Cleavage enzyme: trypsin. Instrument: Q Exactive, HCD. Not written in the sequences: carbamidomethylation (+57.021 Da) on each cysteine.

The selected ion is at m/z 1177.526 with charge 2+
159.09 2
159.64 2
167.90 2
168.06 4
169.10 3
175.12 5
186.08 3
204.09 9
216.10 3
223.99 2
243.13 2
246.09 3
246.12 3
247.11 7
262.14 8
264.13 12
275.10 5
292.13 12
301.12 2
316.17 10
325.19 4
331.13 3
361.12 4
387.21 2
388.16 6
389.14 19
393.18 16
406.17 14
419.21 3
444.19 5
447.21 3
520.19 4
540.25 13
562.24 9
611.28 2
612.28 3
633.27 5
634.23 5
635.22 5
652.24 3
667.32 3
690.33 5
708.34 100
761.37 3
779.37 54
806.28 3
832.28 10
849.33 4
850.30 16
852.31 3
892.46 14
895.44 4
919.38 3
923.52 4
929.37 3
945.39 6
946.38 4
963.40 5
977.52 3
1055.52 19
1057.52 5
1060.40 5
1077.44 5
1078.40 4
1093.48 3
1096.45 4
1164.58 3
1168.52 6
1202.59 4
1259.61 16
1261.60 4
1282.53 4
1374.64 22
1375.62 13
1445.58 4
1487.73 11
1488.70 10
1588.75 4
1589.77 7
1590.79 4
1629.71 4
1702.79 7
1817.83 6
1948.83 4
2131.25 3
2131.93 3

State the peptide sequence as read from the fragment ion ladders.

The precursor at m/z 1177.526 with charge 2+ has a neutral mass of 2353.037 Da.

y series, C-terminal residue first, counted from water plus a proton (19.018):
y2 262.14: +243.12 = a gap that could be D + K, or R + S
y3 393.18: +131.04 = M
y4 540.25: +147.07 = F
y5 611.28: +71.03 = A
y6 708.34: +97.06 = P
y7 779.37: +71.03 = A
y8 892.46: +113.09 = L/I
y9 1055.52: +163.06 = Y
y10 1202.59: +147.07 = F
y11 1259.61: +57.02 = G
y12 1374.64: +115.03 = D
y13 1487.73: +113.09 = L/I
y? 1817.83: +330.10 = a stretch that the mass alone does not identify
MH+ exceeds the last y ion by 536.21, corresponding to a stretch that the mass alone does not identify

b series | from N-terminus | start H+ (1.007):
b2 292.13: +291.12 = a gap that could be Q + Y
b3 406.17: +114.04 = N
b5 652.24: +246.07 = a gap that could be D + M

Joining the ladders at b 406.17 and y 1817.83: 131.05 = M
Joining the ladders at b 652.24 and y 1817.83: 115.02 = D
Joining the ladders at b 652.24 and y 1487.73: 215.08 = a gap that could be N + T, or Q + S

Together the steps give (291.12 Da)NMD(215.08 Da)LDGFYLAPAFM(243.12 Da), with each open stretch written as its mass. Leu and Ile weigh the same, so both are written L.

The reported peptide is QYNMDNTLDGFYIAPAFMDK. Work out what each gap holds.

The gap of 291.12 is QY, calculated 291.122.
The gap of 215.08 is NT, calculated 215.091.
The gap of 243.12 is DK, calculated 243.122.
The peptide's calculated mass is 2353.040 Da.

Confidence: 99%
Fragment matches: 169.10 internal-AP | 216.10 internal-NT | 246.09 internal-NM | 262.14 y2 | 264.13 a2 | 275.10 b2-17 | 292.13 b2 | 316.17 internal-PAF | 331.13 internal-DNT | 361.12 internal-NMD | 388.16 b3-18 | 389.14 b3-17 | 393.18 y3 | 406.17 b3 | 447.21 internal-PAFM | 520.19 b4-17 | 540.25 y4 | 611.28 y5 | 634.23 b5-18 | 652.24 b5 | 690.33 y6-18 | 708.34 y6 | 761.37 y7-18 | 779.37 y7 | 849.33 b7-18 | 850.30 b7-17 | 892.46 y8 | 1055.52 y9 | 1077.44 b9-18 | 1168.52 parent-18^2 | 1202.59 y10 | 1259.61 y11 | 1374.64 y12 | 1445.58 b12-17 | 1487.73 y13 | 1588.75 y14 | 1817.83 y16